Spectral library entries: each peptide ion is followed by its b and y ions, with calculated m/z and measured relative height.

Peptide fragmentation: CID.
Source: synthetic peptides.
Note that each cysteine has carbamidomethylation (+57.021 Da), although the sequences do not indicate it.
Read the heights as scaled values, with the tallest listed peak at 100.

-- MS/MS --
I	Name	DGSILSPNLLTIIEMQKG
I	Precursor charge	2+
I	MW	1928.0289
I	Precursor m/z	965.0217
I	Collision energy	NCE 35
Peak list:
332.1928 2.0% = y3
373.1718 3.9% = b4
463.2333 9.7% = y4
486.2558 12.4% = b5
573.2878 11.3% = b6
573.3336 11.3% = y10++
592.2759 30.1% = y5
630.3550 2.5% = y11++
670.3406 2.1% = b7
678.8814 5.4% = y12++
705.3600 35.4% = y6
722.3974 4.3% = y13++
778.9395 6.5% = y14++
784.3835 2.6% = b8
818.4440 15.6% = y7
835.4815 12.1% = y15++
878.9975 3.9% = y16++
897.4677 7.4% = b9
907.5082 6.7% = y17++
919.4918 35.8% = y8
927.5057 18.7% = b17++
1010.5517 9.5% = b10
1032.5758 16.4% = y9
1111.5994 5.6% = b11
1145.6599 4.3% = y10
1224.6835 12.0% = b12
1259.7028 3.6% = y11
1337.7675 17.8% = b13
1356.7555 100.0% = y12
1443.7876 80.5% = y13
1466.8101 7.8% = b14
1556.8716 19.6% = y14
1597.8506 3.9% = b15
1669.9557 0.5% = y15
1725.9092 5.2% = b16
1756.9878 0.8% = y16

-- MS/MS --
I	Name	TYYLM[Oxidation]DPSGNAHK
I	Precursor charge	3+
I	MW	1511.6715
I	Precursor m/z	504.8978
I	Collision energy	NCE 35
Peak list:
147.1128 0.3% = y1
235.1295 0.1% = y4++
265.1183 8.8% = b2
284.1717 0.3% = y2
307.1562 0.1% = y6++
355.6826 6.9% = y7++
413.1961 0.7% = y8++
428.1816 1.9% = b3
469.2518 0.6% = y4
486.7138 3.9% = y9++
526.2732 0.8% = y5
541.2657 0.6% = b4
543.2559 5.8% = y10++
613.3052 0.5% = y6
624.7875 100.0% = y11++
683.7902 0.5% = b12++
688.3011 0.3% = b5
706.3192 3.6% = y12++
710.3580 3.2% = y7
803.3280 2.4% = b6
825.3849 0.8% = y8
900.3808 0.1% = b7
972.4203 0.2% = y9
987.4128 0.1% = b8
1085.5044 0.1% = y10
1158.4772 0.1% = b10

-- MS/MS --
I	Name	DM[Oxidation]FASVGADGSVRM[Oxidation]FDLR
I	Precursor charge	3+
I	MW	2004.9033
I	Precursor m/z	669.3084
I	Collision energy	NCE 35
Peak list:
263.0696 14.4% = b2
288.2030 18.9% = y2
349.1705 1.6% = y5++
403.2299 0.6% = y3
410.1380 12.9% = b3
427.2211 0.9% = y6++
481.1751 11.5% = b4
520.2713 0.8% = y8++
548.7820 9.8% = y9++
550.2984 1.9% = y4
568.2072 7.0% = b5
606.2955 4.5% = y10++
641.8141 15.3% = y11++
655.2957 4.7% = b13++
697.3338 1.0% = y5
719.8590 24.3% = y13++
724.2971 1.5% = b7
763.3750 59.6% = y14++
795.3342 1.5% = b8
798.8936 30.8% = y15++
802.3476 1.5% = b15++
859.8611 12.6% = b16++
872.4278 100.0% = y16++
910.3611 2.0% = b9
916.4031 2.0% = b17++
952.5033 1.3% = y7
967.3826 0.5% = b10
1039.5353 0.2% = y8
1054.4146 1.3% = b11
1096.5568 2.4% = y9
1153.4830 0.2% = b12
1309.5841 0.2% = b13
1456.6195 0.4% = b14

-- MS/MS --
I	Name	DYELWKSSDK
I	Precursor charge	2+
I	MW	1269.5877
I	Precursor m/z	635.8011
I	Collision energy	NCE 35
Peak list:
262.1397 4.9% = y2
279.0975 29.1% = b2
282.6530 0.1% = y5++
349.1718 6.2% = y3
375.6927 1.1% = y6++
408.1401 43.2% = b3
418.2029 6.3% = b6++
432.2347 5.8% = y7++
436.2038 35.6% = y4
461.7189 0.1% = b7++
496.7560 25.2% = y8++
505.2349 0.5% = b8++
521.2242 18.2% = b4
562.7484 0.3% = b9++
564.2988 38.3% = y5
578.2877 100.0% = y9++
707.3035 14.4% = b5
750.3781 86.6% = y6
835.3985 0.7% = b6
863.4622 64.3% = y7
922.4305 4.5% = b7
992.5048 31.4% = y8
1009.4625 3.7% = b8
1124.4895 16.0% = b9
1155.5681 0.2% = y9